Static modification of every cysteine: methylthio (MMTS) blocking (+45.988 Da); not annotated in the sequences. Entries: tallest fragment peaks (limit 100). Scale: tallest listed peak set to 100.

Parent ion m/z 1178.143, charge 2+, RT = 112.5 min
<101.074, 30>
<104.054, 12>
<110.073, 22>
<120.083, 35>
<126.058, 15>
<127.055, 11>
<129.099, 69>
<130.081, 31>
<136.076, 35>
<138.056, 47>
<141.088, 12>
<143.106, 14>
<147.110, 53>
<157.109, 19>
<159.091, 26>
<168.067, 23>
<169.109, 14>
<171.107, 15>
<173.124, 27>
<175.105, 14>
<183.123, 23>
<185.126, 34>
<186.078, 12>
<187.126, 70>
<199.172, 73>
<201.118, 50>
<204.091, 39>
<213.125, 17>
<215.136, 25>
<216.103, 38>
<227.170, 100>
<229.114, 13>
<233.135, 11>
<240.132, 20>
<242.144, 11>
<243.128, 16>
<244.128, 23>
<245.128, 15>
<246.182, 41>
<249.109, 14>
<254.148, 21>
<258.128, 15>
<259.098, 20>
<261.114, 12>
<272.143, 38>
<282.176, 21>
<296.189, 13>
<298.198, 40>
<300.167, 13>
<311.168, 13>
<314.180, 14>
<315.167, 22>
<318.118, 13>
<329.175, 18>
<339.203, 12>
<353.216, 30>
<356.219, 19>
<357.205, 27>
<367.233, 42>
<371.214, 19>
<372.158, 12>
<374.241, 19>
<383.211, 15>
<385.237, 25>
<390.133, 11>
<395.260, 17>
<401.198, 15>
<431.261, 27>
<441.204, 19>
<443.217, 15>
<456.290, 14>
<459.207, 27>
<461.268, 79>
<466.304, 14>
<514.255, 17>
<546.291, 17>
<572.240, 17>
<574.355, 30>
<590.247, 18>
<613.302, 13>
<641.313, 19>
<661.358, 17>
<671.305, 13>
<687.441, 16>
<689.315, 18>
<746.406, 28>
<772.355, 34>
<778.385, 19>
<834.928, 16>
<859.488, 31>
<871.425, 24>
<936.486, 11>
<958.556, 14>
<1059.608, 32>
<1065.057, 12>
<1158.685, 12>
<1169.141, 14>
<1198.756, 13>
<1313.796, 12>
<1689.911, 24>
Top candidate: ILASVGAEADDDRIELLLSQVK, probability 99%
Elemental formula: C102H175N27O36
Monoisotopic mass: 2354.2693 Da
Intensity explained: 16%
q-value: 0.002
Measured neutral mass: 2354.271 Da
Order taken from the database: A3-V5, G6-D11, R13-E15
Marked peaks:
147.110,y1
246.182,y2
367.233,b4-H2O
374.241,y3
461.268,y4
466.304,b5-H2O
574.355,y5
687.441,y6
778.385,b15++
834.928,b16++
936.486,y17++
1065.057,y20++
1169.141,prec-H2O++
1198.756,y10
1313.796,y11

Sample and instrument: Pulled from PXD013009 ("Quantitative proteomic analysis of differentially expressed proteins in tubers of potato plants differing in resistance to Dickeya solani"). Species sampled: Solanum tuberosum. Experimental condition: material: tuber tissue. The protease used was trypsin. Acquisition instrument: Q Exactive.